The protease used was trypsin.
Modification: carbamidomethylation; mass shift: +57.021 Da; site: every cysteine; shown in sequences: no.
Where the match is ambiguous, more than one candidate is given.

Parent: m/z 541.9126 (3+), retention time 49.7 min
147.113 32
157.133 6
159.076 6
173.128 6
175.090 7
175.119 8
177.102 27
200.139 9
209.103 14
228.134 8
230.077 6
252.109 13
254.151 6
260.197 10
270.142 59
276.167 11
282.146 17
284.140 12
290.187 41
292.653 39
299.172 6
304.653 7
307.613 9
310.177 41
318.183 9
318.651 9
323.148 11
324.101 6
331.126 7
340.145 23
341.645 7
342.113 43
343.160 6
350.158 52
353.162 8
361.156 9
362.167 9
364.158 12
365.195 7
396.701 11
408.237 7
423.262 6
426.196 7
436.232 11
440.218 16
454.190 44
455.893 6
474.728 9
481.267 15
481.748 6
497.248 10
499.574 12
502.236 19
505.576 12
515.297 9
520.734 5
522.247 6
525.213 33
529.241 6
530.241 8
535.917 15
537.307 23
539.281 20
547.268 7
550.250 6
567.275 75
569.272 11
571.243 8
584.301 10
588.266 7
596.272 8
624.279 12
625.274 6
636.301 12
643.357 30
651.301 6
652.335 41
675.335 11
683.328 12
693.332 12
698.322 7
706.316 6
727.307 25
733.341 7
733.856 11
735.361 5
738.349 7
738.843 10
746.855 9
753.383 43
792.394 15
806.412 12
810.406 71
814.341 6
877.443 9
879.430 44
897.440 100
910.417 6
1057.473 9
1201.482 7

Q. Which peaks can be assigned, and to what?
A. 147.11 -> y1 +K; 310.18 -> y2 +Y; 423.26 -> y3 +I; 537.31 -> y4 +N; 652.34 -> y5 +D; 753.38 -> y6 +T; 810.41 -> y7 +G; 897.44 -> y8 +S; 1057.47 -> y9 +C; 529.24 -> y9^2; 746.86 -> y13^2; 340.15 -> b3 +MAH; 454.19 -> b4 +N; 567.28 -> b5 +L; 284.14 -> b5^2; 727.31 -> b6 +C; 364.16 -> b6^2; 814.34 -> b7 +S; 1201.48 -> b11; 792.39 -> y7-18; 396.70 -> y7-18^2; 879.43 -> y8-18; 440.22 -> y8-18^2; 520.73 -> y9-17^2; 738.35 -> y13-17^2; 550.25 -> b5-17; 175.09 -> a2; 426.20 -> a4; 539.28 -> a5; 535.92 -> parent-18^3; 159.08 -> GT internal; 209.10 -> AH internal; 230.08 -> DN internal; 252.11 -> HN internal; 323.15 -> AHN internal; 331.13 -> TDN internal; 361.16 -> LCS internal; 365.20 -> HNL internal; 436.23 -> AHNL internal

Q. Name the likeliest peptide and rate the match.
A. MAHNLCSGTDNIYK (prob. 99%)

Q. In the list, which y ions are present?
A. y1, y2, y3, y4, y5, y6, y7, y8, y9 and y13.

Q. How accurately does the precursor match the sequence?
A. The theoretical m/z is 541.9133, which gives an error of -1.3 ppm.

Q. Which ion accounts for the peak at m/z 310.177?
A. The peak at m/z 310.177 is assigned to y2, which represents the last 2 residues (YK), charge 1+.